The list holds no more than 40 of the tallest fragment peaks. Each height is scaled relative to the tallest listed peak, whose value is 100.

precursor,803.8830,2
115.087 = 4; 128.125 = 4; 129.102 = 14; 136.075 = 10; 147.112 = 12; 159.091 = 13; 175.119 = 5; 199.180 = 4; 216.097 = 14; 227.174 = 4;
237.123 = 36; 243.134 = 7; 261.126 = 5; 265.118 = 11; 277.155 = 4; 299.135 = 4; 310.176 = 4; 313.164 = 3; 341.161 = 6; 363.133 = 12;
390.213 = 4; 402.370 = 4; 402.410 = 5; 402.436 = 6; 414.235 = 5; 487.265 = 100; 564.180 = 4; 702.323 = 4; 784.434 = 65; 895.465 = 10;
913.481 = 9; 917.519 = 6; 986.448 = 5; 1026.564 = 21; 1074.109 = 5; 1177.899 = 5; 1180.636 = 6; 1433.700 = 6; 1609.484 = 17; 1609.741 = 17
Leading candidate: TNM(ox)AM(ox)LEPSLPGWK, confident, 99%
Chemical formula: C70H111N17O22S2 | Calculated mass: 1605.7531 Da | Mass error: -1.0 ppm | Cleavages seen: 8 of 13 | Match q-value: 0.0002 | Order taken from the database: T1-N2, A4-M5, P8-L10, G12-W13
Annotation: 129.10 [y1-H2O], 147.11 [y1], 159.09 [W immonium], 216.10 [b2], 243.13 [int LE], 261.13 [int M(ox)L], 299.14 [b3-CH4SO], 341.16 [int PGW], 363.13 [b3], 390.21 [y3], 487.27 [y4], 564.18 [b5-NH3], 784.43 [y7], 895.47 [y8-H2O], 913.48 [y8], 1026.56 [y9], 1180.64 [y11-CH4SO]

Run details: This sample is of Schistosoma mansoni origin. Recorded for this sample: material: esophageal fragment of adult worm; time: adult, 45 days after mouse infection. Proteolytic enzyme: trypsin. Measurements were performed with Q Exactive HF as the instrument.